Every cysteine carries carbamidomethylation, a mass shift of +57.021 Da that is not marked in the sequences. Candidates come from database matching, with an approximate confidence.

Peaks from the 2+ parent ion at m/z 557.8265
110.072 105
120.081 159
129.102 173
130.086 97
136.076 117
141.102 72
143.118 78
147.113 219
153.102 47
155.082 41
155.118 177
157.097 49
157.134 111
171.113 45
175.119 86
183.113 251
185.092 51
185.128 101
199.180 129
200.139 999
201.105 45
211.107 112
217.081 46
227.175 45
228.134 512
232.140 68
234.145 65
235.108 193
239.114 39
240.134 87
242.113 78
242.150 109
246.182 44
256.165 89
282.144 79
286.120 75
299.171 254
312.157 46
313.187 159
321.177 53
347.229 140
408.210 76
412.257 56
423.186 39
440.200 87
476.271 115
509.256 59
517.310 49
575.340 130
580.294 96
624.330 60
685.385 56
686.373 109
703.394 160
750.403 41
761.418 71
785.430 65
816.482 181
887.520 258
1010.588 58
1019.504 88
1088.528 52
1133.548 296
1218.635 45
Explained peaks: {"147.113": "y1", "246.182": "y2", "347.229": "y3", "476.271": "y4", "575.340": "y5", "703.394": "y6", "816.482": "y7", "887.520": "y8", "228.134": "b2", "299.171": "b3", "412.257": "b4", "129.102": "y1-H2O", "130.086": "y1-NH3", "685.385": "y6-H2O", "686.373": "y6-NH3", "211.107": "b2-NH3", "282.144": "b3-NH3", "200.139": "a2", "157.134": "int. LA-CO", "185.128": "int. LA", "242.150": "int. IQ", "313.187": "int. AIQ"}
Shortlist:
1) NLAIQVETVK [99%]
Theoretical neutral mass: 1113.6394 Da | Error: -0.8 ppm | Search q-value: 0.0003 | Residues whose order the peaks leave open: N1-L2

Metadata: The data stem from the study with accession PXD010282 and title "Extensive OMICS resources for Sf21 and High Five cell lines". The study's record names Spodoptera frugiperda and Trichoplusia ni. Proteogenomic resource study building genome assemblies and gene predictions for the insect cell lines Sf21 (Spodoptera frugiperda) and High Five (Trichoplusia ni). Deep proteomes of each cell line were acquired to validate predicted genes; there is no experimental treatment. Sample conditions: strain: Sf21; material: cells; extract: tryptic peptides, high pH reversed-phase prefractionated; method: MaxQuant Andromeda peak list, HCD FTMS. Digestion was done with trypsin. Peaks come from MaxQuant's processed lists, in which most multiply charged fragments are given as 1+.